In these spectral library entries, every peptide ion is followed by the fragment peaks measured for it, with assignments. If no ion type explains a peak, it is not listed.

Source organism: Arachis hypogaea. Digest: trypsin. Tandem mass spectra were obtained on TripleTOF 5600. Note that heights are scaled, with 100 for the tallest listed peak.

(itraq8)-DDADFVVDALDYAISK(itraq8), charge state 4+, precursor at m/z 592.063
215.101 7 (internal VD)
251.102 7 (internal DY-CO)
279.095 7 (internal DY)
286.138 7 (internal VDA)
300.153 9 (internal DAL)
302.097 5 (internal DAD)
314.173 5 (internal VVD)
350.135 6 (internal DYA)
420.233 14 (b1)
434.259 10 (y5-H2O²⁺)
451.317 38 (y1)
535.261 35 (b2)
538.347 33 (y2)
606.297 6 (b3)
651.432 19 (y3)
721.330 100 (b4)
722.469 7 (y4)
868.392 34 (b5)
967.471 20 (b6)
1252.612 5 (b9)
Estimated confidence: very high

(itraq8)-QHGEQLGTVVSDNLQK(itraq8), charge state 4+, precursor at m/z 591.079
433.274 47 (b1)
442.728 44 (b5²⁺)
451.311 100 (y1)
499.276 15 (b6²⁺)
562.348 17 (y2-NH3)
570.323 13 (b2)
579.370 35 (y2)
627.841 15 (b9²⁺)
756.390 15 (b4)
1054.554 32 (b7)
1137.582 43 (b8-H2O)
1138.568 17 (b8-NH3)
1155.607 25 (b8)
1236.652 23 (b9-H2O)
Estimated confidence: very high

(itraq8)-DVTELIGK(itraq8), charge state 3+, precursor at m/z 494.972
305.210 31 (whole tag)
420.232 56 (b1)
451.317 32 (y1)
508.335 100 (y2)
519.299 24 (b2)
532.332 13 (y7²⁺)
602.339 22 (b3-H2O)
620.360 23 (b3)
621.420 21 (y3)
731.380 12 (b4-H2O)
749.409 38 (b4)
862.469 22 (b5)
Estimated confidence: very high